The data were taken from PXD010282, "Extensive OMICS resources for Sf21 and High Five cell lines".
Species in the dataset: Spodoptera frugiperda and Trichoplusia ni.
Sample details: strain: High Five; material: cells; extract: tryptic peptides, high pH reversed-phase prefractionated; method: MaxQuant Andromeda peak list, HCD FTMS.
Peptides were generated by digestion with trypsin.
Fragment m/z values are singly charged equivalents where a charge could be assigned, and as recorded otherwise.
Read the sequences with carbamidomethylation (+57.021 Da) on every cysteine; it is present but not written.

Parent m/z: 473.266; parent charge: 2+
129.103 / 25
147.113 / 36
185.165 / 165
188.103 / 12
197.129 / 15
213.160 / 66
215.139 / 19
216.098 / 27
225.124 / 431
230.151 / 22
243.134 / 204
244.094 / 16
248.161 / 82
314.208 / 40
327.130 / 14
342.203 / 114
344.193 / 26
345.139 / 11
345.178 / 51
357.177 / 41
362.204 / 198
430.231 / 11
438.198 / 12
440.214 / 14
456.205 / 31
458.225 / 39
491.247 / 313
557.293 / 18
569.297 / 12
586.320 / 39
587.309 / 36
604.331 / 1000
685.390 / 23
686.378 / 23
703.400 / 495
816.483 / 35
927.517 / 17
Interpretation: (ac)-SLVIENTK
How sure: very high
Formula: C41H72N10O15 | Monoisotopic mass: 944.5179 Da | Matched intensity: 97% | Bond coverage: 7 of 7 | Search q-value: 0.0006 | Taxon: Trichoplusia ni | Observed mass: 944.517 Da | Stretches of unproven order: none
Annotation: 129.103 = y1-H2O | 147.113 = y1 | 185.165 = int(LV-CO) | 188.103 = int(NT-CO) | 213.160 = int(LV) | 215.139 = a2 | 216.098 = int(NT) | 225.124 = b2-H2O | 230.151 = y2-H2O | 243.134 = b2 | 244.094 = int(EN) | 248.161 = y2 | 314.208 = a3 | 327.130 = int(ENT-H2O) | 342.203 = b3 | 344.193 = y3-H2O | 345.139 = int(ENT) | 345.178 = y3-NH3 | 357.177 = int(IEN) | 362.204 = y3 | 458.225 = int(IENT) | 491.247 = y4 | 586.320 = y5-H2O | 587.309 = y5-NH3 | 604.331 = y5 | 685.390 = y6-H2O | 686.378 = y6-NH3 | 703.400 = y6 | 816.483 = y7